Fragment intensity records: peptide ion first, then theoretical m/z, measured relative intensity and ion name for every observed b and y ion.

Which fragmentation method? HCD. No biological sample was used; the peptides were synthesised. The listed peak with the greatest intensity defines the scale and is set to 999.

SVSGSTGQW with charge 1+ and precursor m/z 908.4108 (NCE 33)
187.108 999 b2, 205.097 519 y1, 274.140 320 b3, 331.161 400 b4,
333.156 799 y2, 390.177 340 y3, 418.193 280 b5, 491.225 360 y4,
519.241 100 b6, 576.262 140 b7, 578.257 120 y5, 635.278 180 y6,
704.321 380 b8, 722.310 360 y7

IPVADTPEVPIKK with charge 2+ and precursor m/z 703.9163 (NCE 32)
147.113 110 y1, 211.144 519 b2, 275.208 220 y2, 310.213 150 b3,
381.250 100 b4, 388.292 20 y3, 405.758 30 y7++, 485.345 729 y4,
496.277 120 b5, 584.413 130 y5, 597.324 100 b6, 598.848 50 y11++,
647.374 999 y12++, 713.456 10 y6, 810.508 509 y7, 823.420 80 b8,
911.556 290 y8, 922.488 130 b9, 1019.541 50 b10, 1026.583 280 y9,
1097.620 659 y10, 1132.625 30 b11, 1196.688 330 y11, 1293.741 80 y12

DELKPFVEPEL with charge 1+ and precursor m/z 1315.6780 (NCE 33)
245.077 989 b2, 261.145 100 y2, 358.161 290 b3, 358.197 999 y3,
486.256 100 b4, 487.240 180 y4, 583.309 320 b5, 586.308 40 y5,
730.377 240 b6, 733.377 20 y6, 829.445 360 b7, 830.429 929 y7,
958.488 599 b8, 1055.541 10 b9, 1071.609 70 y9, 1184.583 40 b10,
1200.651 20 y10

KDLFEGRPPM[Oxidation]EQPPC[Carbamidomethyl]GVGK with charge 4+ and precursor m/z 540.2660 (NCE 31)
147.113 50 y1, 204.134 120 y2, 244.129 70 b2, 303.203 30 y3,
309.157 40 y6++, 315.171 10 b8+++, 317.166 20 b5++, 357.213 100 b3,
357.684 549 y7++, 360.224 160 y4, 396.534 50 b10+++, 423.727 210 b7++,
439.548 40 b11+++, 472.253 240 b8++, 482.234 20 b12+++, 504.282 100 b4,
520.255 180 y5, 520.780 80 b9++, 594.298 509 b10++, 617.308 539 y6,
633.324 50 b5, 658.819 400 b11++, 714.360 999 y7, 722.848 390 b12++,
763.366 20 y14++, 846.447 30 b7, 1316.630 10 b11

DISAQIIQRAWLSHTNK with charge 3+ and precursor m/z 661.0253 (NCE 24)
229.118 204 b2, 316.150 61 b3, 513.291 61 b9++, 515.246 41 b5,
556.802 41 y9++, 586.294 61 y5, 620.831 61 y10++, 628.330 41 b6,
677.373 163 y11++, 699.378 61 y6, 733.915 163 y12++, 797.944 204 y13++,
833.463 184 y14++, 869.473 20 b8, 876.979 999 y15++, 885.458 41 y7

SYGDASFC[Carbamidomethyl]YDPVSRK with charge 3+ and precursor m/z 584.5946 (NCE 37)
147.113 10 y1, 251.103 90 b2, 293.687 60 y5++, 303.214 20 y2,
390.246 80 y3, 489.314 40 y4, 512.748 80 y8++, 586.367 999 y5,
629.798 40 y10++, 665.316 20 y11++, 701.394 160 y6, 751.341 40 y13++,
864.457 200 y7, 1024.488 260 y8, 1171.556 100 y9, 1258.589 40 y10

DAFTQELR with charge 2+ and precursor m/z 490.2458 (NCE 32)
175.119 170 y1, 187.071 330 b2, 273.156 20 y4++, 288.203 290 y2,
323.680 50 y5++, 334.140 80 b3, 397.214 50 y6++, 417.246 210 y3,
435.187 30 b4, 545.304 539 y4, 646.352 999 y5, 793.420 430 y6

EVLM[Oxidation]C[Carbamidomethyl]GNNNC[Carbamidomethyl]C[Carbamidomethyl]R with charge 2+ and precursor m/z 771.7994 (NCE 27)
175.119 100 y1, 229.118 320 b2, 335.150 150 y2, 342.202 150 b3,
489.238 110 b4, 495.180 190 y3, 527.684 110 y8++, 601.202 519 y9++,
609.223 220 y4, 657.744 649 y10++, 723.266 260 y5, 837.309 170 y6,
894.331 589 y7, 934.376 40 b8, 1054.361 999 y8, 1201.396 360 y9,
1314.481 150 y10

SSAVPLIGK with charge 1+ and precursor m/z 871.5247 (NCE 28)
204.134 30 y2, 246.108 80 b3, 317.218 140 y3, 345.177 110 b4,
442.230 50 b5, 527.355 999 y5, 555.314 130 b6, 626.424 30 y6,
668.398 130 b7, 725.419 30 b8

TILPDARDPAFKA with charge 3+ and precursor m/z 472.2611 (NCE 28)
215.139 629 b2, 218.150 150 y2, 328.223 70 b3, 365.218 50 y3,
438.240 250 y8++, 495.754 40 y9++, 533.308 270 y5, 544.280 839 y10++,
600.822 999 y11++, 657.364 30 y12++, 875.473 10 y8, 990.500 20 y9,
1087.553 10 y10

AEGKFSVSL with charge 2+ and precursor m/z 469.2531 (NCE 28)
132.102 539 y1, 201.087 450 b2, 219.134 999 y2, 258.108 20 b3,
318.202 20 y3, 360.190 10 b7++, 386.203 60 b4, 403.706 40 b8++,
533.272 70 b5, 552.303 30 y5, 620.304 140 b6, 680.398 30 y6,
719.372 410 b7, 737.419 749 y7, 806.404 200 b8, 866.462 90 y8

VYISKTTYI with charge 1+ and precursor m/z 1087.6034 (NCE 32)
263.139 999 b2, 295.165 50 y2, 376.223 280 b3, 463.255 250 b4,
591.350 140 b5, 625.356 270 y5, 692.398 500 b6, 712.388 250 y6,
793.445 160 b7, 825.472 60 y7, 956.509 130 b8